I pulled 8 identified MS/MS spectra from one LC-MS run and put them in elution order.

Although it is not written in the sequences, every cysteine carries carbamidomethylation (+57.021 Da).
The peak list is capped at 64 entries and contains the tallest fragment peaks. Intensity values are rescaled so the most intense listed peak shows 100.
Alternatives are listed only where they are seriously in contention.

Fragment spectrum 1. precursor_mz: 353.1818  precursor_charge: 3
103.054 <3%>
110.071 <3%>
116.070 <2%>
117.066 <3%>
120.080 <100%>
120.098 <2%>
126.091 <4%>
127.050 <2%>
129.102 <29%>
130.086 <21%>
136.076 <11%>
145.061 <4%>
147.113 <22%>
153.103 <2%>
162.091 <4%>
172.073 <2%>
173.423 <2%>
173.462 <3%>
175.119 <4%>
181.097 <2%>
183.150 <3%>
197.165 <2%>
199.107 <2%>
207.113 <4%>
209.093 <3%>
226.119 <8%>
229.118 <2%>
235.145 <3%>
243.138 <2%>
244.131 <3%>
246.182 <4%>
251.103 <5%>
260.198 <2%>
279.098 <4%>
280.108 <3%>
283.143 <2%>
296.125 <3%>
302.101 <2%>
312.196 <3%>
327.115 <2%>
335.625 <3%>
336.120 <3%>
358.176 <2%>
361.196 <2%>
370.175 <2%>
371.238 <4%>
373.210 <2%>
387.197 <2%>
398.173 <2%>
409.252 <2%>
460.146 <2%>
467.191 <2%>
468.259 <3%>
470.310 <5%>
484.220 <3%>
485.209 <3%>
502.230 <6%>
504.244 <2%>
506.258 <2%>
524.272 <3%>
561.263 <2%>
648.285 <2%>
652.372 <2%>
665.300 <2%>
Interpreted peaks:
147.11	y1
246.18	y2
409.25	y3
524.27	y4
652.37	y5
129.10	y1-H2O
130.09	y1-NH3
506.26	y4-H2O
398.17	b7-NH3 2+
207.11	a2
117.07	internal SG-CO
127.05	internal SG-H2O
145.06	internal SG
172.07	internal GN
244.13	internal KD
251.10	internal DY-CO
279.10	internal DY
358.18	internal NKD
387.20	internal SGNK
120.08	Imm-F
136.08	Imm-Y
Possible peptides: {"FSGNKDYVK": 0.95}

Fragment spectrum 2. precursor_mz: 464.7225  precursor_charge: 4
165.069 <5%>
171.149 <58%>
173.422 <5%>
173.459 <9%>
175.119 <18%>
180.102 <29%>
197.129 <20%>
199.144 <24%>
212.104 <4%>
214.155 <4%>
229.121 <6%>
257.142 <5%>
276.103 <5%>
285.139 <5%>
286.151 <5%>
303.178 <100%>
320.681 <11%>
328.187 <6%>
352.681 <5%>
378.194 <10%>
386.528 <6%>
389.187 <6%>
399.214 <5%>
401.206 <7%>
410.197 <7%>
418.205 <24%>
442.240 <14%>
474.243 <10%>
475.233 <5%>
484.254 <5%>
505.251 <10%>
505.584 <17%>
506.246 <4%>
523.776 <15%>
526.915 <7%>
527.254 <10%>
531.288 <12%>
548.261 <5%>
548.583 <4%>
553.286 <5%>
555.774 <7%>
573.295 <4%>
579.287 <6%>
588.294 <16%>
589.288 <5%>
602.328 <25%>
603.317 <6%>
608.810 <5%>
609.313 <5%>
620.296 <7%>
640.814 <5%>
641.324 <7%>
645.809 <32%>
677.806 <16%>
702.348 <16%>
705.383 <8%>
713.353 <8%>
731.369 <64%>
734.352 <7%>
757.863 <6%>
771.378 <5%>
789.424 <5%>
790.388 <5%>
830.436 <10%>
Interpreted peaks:
175.12	y1
352.68	y5 2+
410.20	y6 2+
474.24	y7 2+
555.77	y8 2+
620.30	y9 2+
677.81	y10 2+
734.35	y11 2+
389.19	b3
286.15	y2-H2O
484.25	y4-CH4SO
320.68	y5-CH4SO 2+
378.19	y6-CH4SO 2+
442.24	y7-CH4SO 2+
523.78	y8-CH4SO 2+
588.29	y9-CH4SO 2+
197.13	b2-CH4SO
645.81	b10-H2O 2+
Possible peptides: {"LM[Oxidation]QIDEYKDRM[Oxidation]PER": 0.99}

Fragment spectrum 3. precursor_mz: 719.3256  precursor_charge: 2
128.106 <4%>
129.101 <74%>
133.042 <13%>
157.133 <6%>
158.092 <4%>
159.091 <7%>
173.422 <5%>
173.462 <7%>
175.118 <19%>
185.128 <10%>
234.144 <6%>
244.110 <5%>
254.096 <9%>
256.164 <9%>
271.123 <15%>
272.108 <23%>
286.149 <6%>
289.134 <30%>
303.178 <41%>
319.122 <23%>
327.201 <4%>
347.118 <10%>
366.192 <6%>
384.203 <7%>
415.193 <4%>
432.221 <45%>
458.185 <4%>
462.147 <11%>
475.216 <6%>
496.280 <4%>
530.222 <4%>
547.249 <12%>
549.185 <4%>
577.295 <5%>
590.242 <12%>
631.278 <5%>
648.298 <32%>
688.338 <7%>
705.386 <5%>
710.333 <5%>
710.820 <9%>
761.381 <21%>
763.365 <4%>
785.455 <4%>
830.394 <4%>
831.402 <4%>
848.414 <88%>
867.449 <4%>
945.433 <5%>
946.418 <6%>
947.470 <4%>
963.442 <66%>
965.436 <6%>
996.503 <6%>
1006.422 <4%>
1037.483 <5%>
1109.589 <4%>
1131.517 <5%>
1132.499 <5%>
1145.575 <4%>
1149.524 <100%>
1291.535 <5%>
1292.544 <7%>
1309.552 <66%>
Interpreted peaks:
175.12	y1
303.18	y2
432.22	y3
547.25	y4
648.30	y5
761.38	y6
848.41	y7
963.44	y8
1149.52	y9
1309.55	y10
289.13	b2
475.22	b3
590.24	b4
158.09	y1-NH3
286.15	y2-NH3
415.19	y3-NH3
530.22	y4-NH3
945.43	y8-H2O
946.42	y8-NH3
1131.52	y9-H2O
1132.50	y9-NH3
1291.54	y10-H2O
271.12	b2-H2O
272.11	b2-NH3
458.19	b3-NH3
710.82	parent-NH3 2+
319.12	internal CW-CO
347.12	internal CW
462.15	internal CWD
133.04	Imm-C(cam)
159.09	Imm-W
1292.54	y10-H2O M+1
Possible peptides: {"KCWDSLTDEQR": 0.99}

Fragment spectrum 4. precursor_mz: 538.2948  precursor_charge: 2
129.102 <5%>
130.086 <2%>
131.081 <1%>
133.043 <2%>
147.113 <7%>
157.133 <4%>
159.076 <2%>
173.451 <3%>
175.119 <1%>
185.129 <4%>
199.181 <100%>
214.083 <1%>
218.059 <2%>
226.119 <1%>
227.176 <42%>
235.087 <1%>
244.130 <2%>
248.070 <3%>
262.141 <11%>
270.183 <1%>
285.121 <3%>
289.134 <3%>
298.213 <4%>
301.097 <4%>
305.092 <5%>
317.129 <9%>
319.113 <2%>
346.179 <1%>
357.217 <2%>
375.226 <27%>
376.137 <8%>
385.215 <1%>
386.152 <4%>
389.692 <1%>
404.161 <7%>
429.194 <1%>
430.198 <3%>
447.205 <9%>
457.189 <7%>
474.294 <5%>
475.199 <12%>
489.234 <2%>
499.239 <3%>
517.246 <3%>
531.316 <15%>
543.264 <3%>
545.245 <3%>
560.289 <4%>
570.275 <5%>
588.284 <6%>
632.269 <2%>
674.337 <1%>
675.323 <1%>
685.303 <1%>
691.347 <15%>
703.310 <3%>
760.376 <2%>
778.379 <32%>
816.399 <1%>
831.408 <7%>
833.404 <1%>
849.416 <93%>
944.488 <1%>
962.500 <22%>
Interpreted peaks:
147.11	y1
262.14	y2
375.23	y3
474.29	y4
531.32	y5
691.35	y6
346.18	y6 2+
778.38	y7
389.69	y7 2+
849.42	y8
962.50	y9
227.18	b2
298.21	b3
129.10	y1-H2O
130.09	y1-NH3
244.13	y2-H2O
357.22	y3-H2O
831.41	y8-H2O
944.49	y9-H2O
199.18	a2
131.08	internal AS-CO
157.13	internal LA-CO
159.08	internal AS
185.13	internal LA
218.06	internal CG
248.07	internal SC
270.18	internal GVL
305.09	internal SCG
317.13	internal CGV
404.16	internal SCGV
133.04	Imm-C(cam)
Possible peptides: {"ILASCGVLDK": 0.99}

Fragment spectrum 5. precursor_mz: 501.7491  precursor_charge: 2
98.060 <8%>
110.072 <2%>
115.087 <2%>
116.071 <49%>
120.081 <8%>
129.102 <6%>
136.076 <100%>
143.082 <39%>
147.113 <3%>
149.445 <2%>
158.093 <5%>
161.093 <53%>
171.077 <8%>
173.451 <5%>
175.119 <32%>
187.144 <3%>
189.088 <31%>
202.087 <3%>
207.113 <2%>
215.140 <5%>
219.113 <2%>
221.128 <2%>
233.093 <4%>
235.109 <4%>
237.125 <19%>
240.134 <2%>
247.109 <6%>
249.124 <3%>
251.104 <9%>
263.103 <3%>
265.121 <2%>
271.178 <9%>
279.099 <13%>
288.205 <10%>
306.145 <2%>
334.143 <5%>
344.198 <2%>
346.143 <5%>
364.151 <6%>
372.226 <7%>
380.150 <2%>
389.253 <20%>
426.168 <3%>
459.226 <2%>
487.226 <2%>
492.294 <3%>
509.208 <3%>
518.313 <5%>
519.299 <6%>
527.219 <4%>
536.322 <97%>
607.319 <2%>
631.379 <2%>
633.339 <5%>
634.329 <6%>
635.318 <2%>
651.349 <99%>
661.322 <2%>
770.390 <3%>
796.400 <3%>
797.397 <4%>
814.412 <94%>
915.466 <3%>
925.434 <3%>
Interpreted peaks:
175.12	y1
288.21	y2
389.25	y3
536.32	y4
651.35	y5
814.41	y6
915.47	y7
189.09	b2
158.09	y1-NH3
271.18	y2-NH3
372.23	y3-NH3
518.31	y4-H2O
519.30	y4-NH3
633.34	y5-H2O
634.33	y5-NH3
796.40	y6-H2O
171.08	b2-H2O
334.14	b3-H2O
161.09	a2
187.14	internal TL-CO
215.14	internal TL
221.13	internal FT-CO
235.11	internal DF-CO
237.13	internal TY-CO
247.11	internal TY-H2O
249.12	internal FT
251.10	internal YD-CO
263.10	internal DF
265.12	internal TY
279.10	internal YD
346.14	internal DFT-H2O
364.15	internal DFT
380.15	internal TYD
426.17	internal YDF
527.22	internal TYDF
120.08	Imm-F
136.08	Imm-Y
Possible peptides: {"STYDFTLR": 0.99}

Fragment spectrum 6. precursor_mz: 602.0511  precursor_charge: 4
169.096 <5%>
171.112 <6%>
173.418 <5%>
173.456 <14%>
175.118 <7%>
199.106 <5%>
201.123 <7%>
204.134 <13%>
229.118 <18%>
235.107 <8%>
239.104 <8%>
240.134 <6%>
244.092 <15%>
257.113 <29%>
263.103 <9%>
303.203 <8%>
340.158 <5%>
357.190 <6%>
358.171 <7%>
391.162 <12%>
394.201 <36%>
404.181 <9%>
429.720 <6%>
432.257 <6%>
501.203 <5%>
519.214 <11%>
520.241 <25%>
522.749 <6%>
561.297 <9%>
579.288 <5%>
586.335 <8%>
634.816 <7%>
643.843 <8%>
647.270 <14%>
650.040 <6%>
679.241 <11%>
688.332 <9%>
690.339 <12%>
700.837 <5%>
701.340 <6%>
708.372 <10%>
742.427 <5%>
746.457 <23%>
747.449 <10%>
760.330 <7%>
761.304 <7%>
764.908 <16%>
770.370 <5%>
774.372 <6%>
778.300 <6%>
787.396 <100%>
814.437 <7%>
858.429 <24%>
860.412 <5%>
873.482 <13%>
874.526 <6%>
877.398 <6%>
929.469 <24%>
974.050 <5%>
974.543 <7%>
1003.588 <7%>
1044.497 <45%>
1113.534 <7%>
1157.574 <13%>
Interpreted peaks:
204.13	y2
303.20	y3
586.34	y11 2+
643.84	y12 2+
708.37	y13 2+
764.91	y14 2+
814.44	y15 2+
404.18	b4
679.24	b6
778.30	b7
Possible peptides: {"TSNTCDVVLEDCRIPASALVGK": 0.90}

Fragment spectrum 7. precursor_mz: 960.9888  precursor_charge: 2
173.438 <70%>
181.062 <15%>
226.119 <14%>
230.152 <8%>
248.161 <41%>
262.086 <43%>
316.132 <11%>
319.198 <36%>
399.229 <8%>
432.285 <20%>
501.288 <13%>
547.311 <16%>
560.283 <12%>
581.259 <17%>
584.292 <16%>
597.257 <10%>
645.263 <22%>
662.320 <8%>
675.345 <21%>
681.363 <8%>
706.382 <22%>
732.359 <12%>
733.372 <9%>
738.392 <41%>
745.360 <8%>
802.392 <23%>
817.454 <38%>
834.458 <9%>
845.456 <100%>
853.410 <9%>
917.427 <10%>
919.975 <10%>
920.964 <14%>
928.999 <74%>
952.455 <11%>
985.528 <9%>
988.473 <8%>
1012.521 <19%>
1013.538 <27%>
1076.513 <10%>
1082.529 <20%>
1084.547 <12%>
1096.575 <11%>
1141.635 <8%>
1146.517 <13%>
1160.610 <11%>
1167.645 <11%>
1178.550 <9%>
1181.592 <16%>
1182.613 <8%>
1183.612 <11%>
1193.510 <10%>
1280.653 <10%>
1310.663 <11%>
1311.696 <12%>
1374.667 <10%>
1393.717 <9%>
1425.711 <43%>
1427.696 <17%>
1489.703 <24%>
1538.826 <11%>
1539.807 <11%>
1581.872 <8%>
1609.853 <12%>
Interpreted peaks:
248.16	y2
319.20	y3
432.29	y4
547.31	y5
1076.51	y10
399.23	b3
675.35	b5
732.36	b6
845.46	b7
1013.54	b9
1374.67	b12
1489.70	b13
745.36	b13 2+
230.15	y2-H2O
1096.58	b10-CH4SO
1425.71	b13-CH4SO
817.45	a7
929.00	parent-CH4SO 2+
316.13	internal PAM[Oxidation]
Possible peptides: {"REIFEGLPAM[Oxidation]VDDIATK": 0.99}

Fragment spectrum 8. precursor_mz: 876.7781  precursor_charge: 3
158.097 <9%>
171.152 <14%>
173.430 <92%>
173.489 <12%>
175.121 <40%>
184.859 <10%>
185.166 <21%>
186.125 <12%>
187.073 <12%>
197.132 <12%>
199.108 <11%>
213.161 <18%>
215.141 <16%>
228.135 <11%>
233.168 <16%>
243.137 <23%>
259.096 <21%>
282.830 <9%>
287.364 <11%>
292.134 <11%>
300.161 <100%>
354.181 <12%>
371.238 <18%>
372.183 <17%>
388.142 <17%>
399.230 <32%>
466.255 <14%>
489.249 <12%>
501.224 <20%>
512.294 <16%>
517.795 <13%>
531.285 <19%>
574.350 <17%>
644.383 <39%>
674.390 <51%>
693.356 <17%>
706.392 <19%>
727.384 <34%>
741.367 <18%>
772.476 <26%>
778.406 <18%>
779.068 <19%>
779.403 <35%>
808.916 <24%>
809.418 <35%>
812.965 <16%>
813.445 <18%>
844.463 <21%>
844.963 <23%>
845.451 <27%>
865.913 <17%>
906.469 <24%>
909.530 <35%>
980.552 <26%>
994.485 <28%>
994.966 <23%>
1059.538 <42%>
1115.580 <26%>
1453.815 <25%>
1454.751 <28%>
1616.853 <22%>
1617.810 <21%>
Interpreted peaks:
175.12	y1
531.29	y4
644.38	y5
772.48	y6
909.53	y7
727.38	y12 2+
1616.85	y13
808.92	y13 2+
994.49	y16 2+
1115.58	y18 2+
187.07	b2
300.16	b3
399.23	b4
158.10	y1-NH3
372.18	internal IEE
388.14	internal EEE
501.22	internal IEEE
809.42	y13 2+ M+1
Possible peptides: {"ADIVIEEEIYTNEEAHKIENLR": 0.99}

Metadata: Sample source (organism): Fusobacterium nucleatum subsp. nucleatum ATCC 23726. Proteins alkylated, acetone precipitated and trypsin digested; peptides desalted and analysed by nano LC-MS/MS on an Orbitrap Fusion with PicoView ion source. Sample details: strain: ATCC 23726. The digesting enzyme was trypsin. Which instrument and fragmentation? Orbitrap Fusion and HCD.